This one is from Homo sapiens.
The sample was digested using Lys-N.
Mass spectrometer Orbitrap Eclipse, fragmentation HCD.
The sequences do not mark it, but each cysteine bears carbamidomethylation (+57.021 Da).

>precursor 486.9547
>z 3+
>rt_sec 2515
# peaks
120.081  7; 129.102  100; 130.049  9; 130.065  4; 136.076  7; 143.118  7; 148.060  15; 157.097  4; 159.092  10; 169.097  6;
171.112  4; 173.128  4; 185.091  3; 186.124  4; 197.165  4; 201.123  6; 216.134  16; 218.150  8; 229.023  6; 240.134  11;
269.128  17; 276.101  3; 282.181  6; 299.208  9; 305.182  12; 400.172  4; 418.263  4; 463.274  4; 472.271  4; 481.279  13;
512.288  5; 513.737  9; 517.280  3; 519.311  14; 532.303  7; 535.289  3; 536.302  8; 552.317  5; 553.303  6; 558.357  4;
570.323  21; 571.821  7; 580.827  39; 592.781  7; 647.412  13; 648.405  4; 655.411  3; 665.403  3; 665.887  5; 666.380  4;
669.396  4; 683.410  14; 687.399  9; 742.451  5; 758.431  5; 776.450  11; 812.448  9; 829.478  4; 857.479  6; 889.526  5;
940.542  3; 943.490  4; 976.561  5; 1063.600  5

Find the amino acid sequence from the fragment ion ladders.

The precursor m/z of 486.9547 at charge 3+ translates to a neutral mass of 1457.842 Da.

y ions, from the C-terminus, starting at water plus a proton (19.018):
y2 218.150: +199.132 = a gap (could be A + K, in either order)
y3 305.182: +87.032 = S
y4 418.263: +113.081 = L/I
y5 519.311: +101.048 = T
y6 647.412: +128.101 = K
y7 776.450: +129.038 = E
y8 889.526: +113.076 = L/I
y9 976.561: +87.035 = S
y10 1063.600: +87.039 = S
Remainder from the last y ion to MH+: 395.25 = an unresolved gap

b series read N-terminus first; origin at a proton (1.007):
b2 186.124: +185.117 = a gap (could be G + K, in either order)
b3 299.208: +113.084 = L/I
b(n) 570.323: +271.115 = a gap (could be D + R, in either order)
b(n) 683.410: +113.087 = L/I
b(n) 812.448: +129.038 = E
b(n) 940.542: +128.094 = K

From b 299.208, y 1063.600 and the neutral mass: 97.05 = P

From these steps alone: [185.117]LPSSLEKTLS[199.132]. L = Leu or Ile.

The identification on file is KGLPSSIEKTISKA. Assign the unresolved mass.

KG accounts for the 185.117 gap (calc. 185.116).
KA accounts for the 199.132 gap (calc. 199.132).
Whole peptide: calculated 1457.845 Da, measured 1457.842.

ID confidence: near certain, 99%
Assigned peaks: 143.118 is int(GL-CO); 157.097 is int(PS-CO); 169.097 is b2-NH3; 171.112 is int(GL); 185.091 is int(PS); 186.124 is b2; 201.123 is y2-NH3; 216.134 is int(SK); 218.150 is y2; 282.181 is b3-NH3; 299.208 is b3; 305.182 is y3; 418.263 is y4; 481.279 is precursor-NH3+++; 512.288 is b10-H2O++; 519.311 is y5; 532.303 is y10++; 552.317 is b6-H2O; 553.303 is b6-NH3; 570.323 is b6; 571.821 is y11-H2O++; 580.827 is y11++; 647.412 is y6; 655.411 is a7; 665.403 is b7-H2O; 665.887 is y13++; 666.380 is b7-NH3; 683.410 is b7; 758.431 is y7-H2O; 776.450 is y7; 812.448 is b8; 889.526 is y8; 940.542 is b9; 976.561 is y9; 1063.600 is y10